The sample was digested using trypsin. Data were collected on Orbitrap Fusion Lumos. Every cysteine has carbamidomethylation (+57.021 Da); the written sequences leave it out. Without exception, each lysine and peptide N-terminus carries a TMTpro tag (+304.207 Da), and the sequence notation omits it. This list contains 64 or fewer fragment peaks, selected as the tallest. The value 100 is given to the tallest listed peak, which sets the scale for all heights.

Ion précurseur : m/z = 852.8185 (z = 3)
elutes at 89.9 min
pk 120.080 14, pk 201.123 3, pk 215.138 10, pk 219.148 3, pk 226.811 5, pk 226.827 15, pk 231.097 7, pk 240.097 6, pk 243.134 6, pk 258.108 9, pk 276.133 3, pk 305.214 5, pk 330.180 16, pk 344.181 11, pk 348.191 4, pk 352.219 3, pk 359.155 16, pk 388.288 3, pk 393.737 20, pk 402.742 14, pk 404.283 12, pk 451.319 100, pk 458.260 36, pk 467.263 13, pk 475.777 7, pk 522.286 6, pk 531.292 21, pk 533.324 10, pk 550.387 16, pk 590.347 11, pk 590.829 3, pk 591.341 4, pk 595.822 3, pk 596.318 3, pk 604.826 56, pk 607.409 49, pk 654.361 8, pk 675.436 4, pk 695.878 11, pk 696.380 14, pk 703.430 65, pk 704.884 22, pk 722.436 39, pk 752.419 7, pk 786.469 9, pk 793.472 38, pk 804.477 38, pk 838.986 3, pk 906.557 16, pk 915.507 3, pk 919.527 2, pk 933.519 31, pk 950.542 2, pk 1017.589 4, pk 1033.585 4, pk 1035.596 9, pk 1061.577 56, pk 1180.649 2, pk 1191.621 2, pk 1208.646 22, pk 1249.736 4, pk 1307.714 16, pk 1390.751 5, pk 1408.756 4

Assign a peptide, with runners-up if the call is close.
VEGITEQFVTLEIADGVK
Estimated probability: 99%

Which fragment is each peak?
451.32 [y1 +K], 550.39 [y2 +V], 607.41 [y3 +G], 722.44 [y4 +D], 793.47 [y5 +A], 906.56 [y6 +I], 1035.60 [y7 +E], 1249.74 [y9 +TL], 404.28 [b1 +V], 533.32 [b2 +E], 590.35 [b3 +G], 703.43 [b4 +I], 804.48 [b5 +T], 933.52 [b6 +E], 1061.58 [b7 +Q], 1208.65 [b8 +F], 1307.71 [b9 +V], 1408.76 [b10 +T], 1017.59 [y7-H2O], 786.47 [b5-H2O], 915.51 [b6-H2O], 1191.62 [b8-NH3], 1390.75 [b10-H2O], 675.44 [a4], 1033.59 [a7], 1180.65 [a8], 201.12 [internal VT], 215.14 [internal IT], 231.10 [internal TE], 240.10 [internal EQ-H2O], 243.13 [internal LE], 258.11 [internal EQ], 276.13 [internal QF], 330.18 [internal FVT-H2O], 344.18 [internal ITE], 348.19 [internal FVT], 359.16 [internal TEQ], 120.08 [imm(F)], 305.21 [cleaved tag]

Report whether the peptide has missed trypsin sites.
None present.

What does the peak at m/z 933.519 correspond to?
The peak at m/z 933.519 is the ion b6, which here means the first 6 residues (VEGITE), charge 1+.